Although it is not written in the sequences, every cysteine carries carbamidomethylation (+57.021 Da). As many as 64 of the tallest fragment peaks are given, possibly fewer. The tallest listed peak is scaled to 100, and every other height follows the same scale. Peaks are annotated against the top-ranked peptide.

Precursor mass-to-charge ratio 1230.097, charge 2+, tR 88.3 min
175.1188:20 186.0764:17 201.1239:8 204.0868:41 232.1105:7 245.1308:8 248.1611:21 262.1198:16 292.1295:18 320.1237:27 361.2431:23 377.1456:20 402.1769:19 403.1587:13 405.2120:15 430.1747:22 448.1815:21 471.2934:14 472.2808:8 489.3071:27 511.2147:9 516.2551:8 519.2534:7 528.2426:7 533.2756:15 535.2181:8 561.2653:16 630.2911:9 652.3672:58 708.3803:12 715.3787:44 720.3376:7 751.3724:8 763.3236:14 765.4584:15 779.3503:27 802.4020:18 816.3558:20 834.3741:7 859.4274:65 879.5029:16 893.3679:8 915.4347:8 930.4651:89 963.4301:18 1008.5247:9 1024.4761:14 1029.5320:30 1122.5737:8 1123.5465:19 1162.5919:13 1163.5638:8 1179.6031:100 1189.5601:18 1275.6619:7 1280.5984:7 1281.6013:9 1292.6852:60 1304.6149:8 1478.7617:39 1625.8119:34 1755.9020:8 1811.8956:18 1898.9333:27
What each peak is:
248.1611,y2
361.2431,y3
489.3071,y4
652.3672,y5
765.4584,y6
879.5029,y7
1008.5247,y8
1122.5737,y9
1179.6031,y10
1292.6852,y11
1478.7617,y12
1625.8119,y13
1811.8956,y15
1898.9333,y16
448.1815,b5
561.2653,b6
834.3741,b9
1280.5984,b12
471.2934,y4-H2O
472.2808,y4-NH3
1162.5919,y10-NH3
1275.6619,y11-NH3
430.1747,b5-H2O
630.2911,b7-H2O
816.3558,b9-H2O
963.4301,b10-H2O
533.2756,a6
201.1239,internal LS
262.1198,internal GFG
292.1295,internal YQ
320.1237,internal FGD
377.1456,internal GFGD
405.2120,internal IYQ
519.2534,internal NIYQ
1281.6013,b12 13C
Potential peptides:
1) AGFGDLSGEFWLGNENIYQLTK 0.99
Mods: none
Monoisotopic mass: 2458.1805 Da
Intensity explained: 57%
Backbone bonds with an ion: 15 of 21
Stretches of unproven order: A1-D5, G8-E9, T21-K22

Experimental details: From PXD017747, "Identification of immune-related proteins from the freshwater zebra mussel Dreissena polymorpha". Sample origin: Dreissena polymorpha. The sample was digested using trypsin. MS/MS acquired on Q Exactive HF.